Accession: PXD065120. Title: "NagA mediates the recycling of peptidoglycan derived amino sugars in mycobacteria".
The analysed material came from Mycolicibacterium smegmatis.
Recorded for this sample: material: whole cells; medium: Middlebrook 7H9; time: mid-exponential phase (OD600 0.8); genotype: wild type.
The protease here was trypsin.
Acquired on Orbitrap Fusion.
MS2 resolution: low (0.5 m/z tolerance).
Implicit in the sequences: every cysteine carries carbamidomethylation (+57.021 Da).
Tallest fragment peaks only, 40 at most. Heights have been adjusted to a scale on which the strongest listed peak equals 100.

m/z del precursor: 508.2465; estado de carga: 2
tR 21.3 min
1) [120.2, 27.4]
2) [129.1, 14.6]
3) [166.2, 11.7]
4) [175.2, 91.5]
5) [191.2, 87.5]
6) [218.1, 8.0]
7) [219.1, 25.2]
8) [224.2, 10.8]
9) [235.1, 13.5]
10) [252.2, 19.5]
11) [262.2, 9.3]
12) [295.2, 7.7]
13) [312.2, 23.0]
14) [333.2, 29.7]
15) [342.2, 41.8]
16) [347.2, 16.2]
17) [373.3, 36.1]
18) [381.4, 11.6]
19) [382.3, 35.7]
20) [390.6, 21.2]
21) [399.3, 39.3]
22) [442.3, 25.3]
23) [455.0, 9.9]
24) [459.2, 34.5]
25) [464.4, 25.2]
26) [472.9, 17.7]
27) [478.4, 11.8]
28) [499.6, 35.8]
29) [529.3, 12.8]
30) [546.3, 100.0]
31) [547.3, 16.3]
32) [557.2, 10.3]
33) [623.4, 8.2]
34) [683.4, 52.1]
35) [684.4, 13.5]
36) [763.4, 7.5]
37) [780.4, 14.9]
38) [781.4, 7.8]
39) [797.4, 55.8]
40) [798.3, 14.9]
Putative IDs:
1. AFNHSFHR	very high
Modified residues: none | Formula: C46H62N16O11 | Monoisotopic mass: 1014.4784 Da | Precursor mass error: +0.0 ppm | Bonds covered: 7 of 7 | Observed mass: 1014.478 Da
Peak annotations:
immonium F	120.2
y1	175.2
a2	191.2
b2	219.1
y2-NH3	295.2
y2	312.2
b3	333.2
y5(2+)	342.2
y6(2+)	399.3
y3-NH3 or a4	442.3
y3	459.2
y7(2+)	472.9
parent-H2O(2+)	499.6
y4-NH3 or a5	529.3
y4	546.3
y4 13C	547.3
b5	557.2
y5	683.4
y5 13C	684.4
y6-NH3	780.4
y6-NH3 13C	781.4
y6	797.4
y6 13C	798.3